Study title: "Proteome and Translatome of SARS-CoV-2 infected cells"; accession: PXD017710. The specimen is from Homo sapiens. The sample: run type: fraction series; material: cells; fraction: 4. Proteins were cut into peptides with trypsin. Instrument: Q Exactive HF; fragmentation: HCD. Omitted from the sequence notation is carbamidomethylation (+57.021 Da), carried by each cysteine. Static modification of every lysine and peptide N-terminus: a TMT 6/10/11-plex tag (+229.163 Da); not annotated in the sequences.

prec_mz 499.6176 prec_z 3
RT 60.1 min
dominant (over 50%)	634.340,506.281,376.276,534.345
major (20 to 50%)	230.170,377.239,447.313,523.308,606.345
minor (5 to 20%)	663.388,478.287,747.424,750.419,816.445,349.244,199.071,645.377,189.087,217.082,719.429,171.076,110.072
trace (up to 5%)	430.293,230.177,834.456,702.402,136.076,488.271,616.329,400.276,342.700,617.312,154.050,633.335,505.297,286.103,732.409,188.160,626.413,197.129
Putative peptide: FEQLSESAK
Est. probability: 0.99
Molecular formula: C61[13C]8H111N13[15N]2O21 | Matched intensity: 86% | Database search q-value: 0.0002 | Protein: Sorting nexin-5 (SNX5, Q9Y5X3) | Position in protein: 350-358 | Species: Homo sapiens | Measured neutral mass: 1495.831 Da | Order not fixed by the main ion series: none
Annotation: internal SE-CO 189.087; internal SE-H2O 199.071; internal SE 217.082; cleaved tag 230.170; a1 349.244; y1 376.276; b1 377.239; y2 447.313; a2 478.287; b2-H2O 488.271; b2 506.281; y3 534.345; a3 606.345; b3-H2O 616.329; b3-NH3 617.312; b3 634.340; y4-H2O 645.377; y4 663.388; a4 719.429; y5-H2O 732.409; b4 747.424; y5 750.419; b5-H2O 816.445; b5 834.456